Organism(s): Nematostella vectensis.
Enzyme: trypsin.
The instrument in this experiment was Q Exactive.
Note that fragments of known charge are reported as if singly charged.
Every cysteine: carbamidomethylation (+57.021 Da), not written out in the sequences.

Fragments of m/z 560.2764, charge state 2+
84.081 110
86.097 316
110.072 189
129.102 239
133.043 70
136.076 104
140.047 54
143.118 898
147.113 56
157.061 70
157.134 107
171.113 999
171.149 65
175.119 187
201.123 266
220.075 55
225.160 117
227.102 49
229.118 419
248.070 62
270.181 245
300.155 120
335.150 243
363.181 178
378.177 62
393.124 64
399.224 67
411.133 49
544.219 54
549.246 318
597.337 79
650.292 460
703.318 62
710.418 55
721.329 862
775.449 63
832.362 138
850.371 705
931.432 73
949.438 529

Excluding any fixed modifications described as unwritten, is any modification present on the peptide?
No.

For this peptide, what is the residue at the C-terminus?
Arginine (R)

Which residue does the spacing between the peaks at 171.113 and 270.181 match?
The gap amounts to 99.068; the matching residue is valine (V) at residue mass 99.068.

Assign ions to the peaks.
{"y1+": 175.119, "y3+": 363.181, "y5+": 549.246, "y6+": 650.292, "y7+": 721.329, "y8+": 850.371, "y9+": 949.438, "b2+": 171.113, "b3+": 270.181, "b4+": 399.224, "y7-H2O+": 703.318, "y8-H2O+": 832.362, "y9-H2O+": 931.432, "a2+": 143.118, "int(VE-CO)": 201.123, "int(VE)": 229.118, "int(VEA)": 300.155}

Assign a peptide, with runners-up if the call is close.
1. AVVEATGEGMR - confident

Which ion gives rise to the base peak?
The m/z 171.113 peak is b2+, meaning the first 2 residues (AV), charge 1+.

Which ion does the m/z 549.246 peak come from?
At m/z 549.246: y5+, corresponding to the last 5 residues (GEGMR), charge 1+.

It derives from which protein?
Apoptosis-inducing factor 1, mitochondrial (NEMVEDRAFT_v1g79630, A7RFR9), residues 410 to 420.

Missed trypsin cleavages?
The peptide contains none.